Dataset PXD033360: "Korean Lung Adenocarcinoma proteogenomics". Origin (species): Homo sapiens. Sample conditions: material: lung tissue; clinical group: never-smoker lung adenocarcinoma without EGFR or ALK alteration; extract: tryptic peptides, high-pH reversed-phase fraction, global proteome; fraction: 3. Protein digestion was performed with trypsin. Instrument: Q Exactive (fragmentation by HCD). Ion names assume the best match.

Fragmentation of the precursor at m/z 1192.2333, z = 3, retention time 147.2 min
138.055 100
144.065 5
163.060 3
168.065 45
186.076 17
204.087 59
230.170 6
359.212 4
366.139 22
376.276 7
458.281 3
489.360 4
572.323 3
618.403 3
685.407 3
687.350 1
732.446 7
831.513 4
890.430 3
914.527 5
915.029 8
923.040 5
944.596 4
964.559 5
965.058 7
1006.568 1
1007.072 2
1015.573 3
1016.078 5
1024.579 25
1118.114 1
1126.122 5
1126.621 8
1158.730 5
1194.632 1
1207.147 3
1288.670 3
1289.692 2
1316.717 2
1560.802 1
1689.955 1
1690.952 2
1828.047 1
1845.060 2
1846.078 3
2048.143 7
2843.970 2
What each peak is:
ion	m/z
y1	376.276
y2	489.360
y3	618.403
y4	732.446
y5	831.513
y6	944.596
y8	1158.730
b1	359.212
b2	458.281
b3	572.323
b4	687.350
ox HexNAc fragment	138.055
ox HexNAc fragment	144.065
ox HexNAc-2H2O	168.065
ox HexNAc-H2O	186.076
ox HexNAc	204.087
ox HexHexNAc	366.139
Y0^2	923.040
Y1^2	1024.579
Y2^2	1126.122
Y3^2	1207.147
Y0	1845.060
Y1	2048.143
cleaved tag	230.170
Y2^2 isotope	1126.621
Y0 isotope	1846.078
Ranked matches:
1. [TMT6plex]-EVNDTLLVNELK[TMT6plex], glycosylated (about 1728 Da of glycan, composition uncertain), taking the precursor as the M+2 isotope peak (90%)
Precursor neutral mass: 3573.678 Da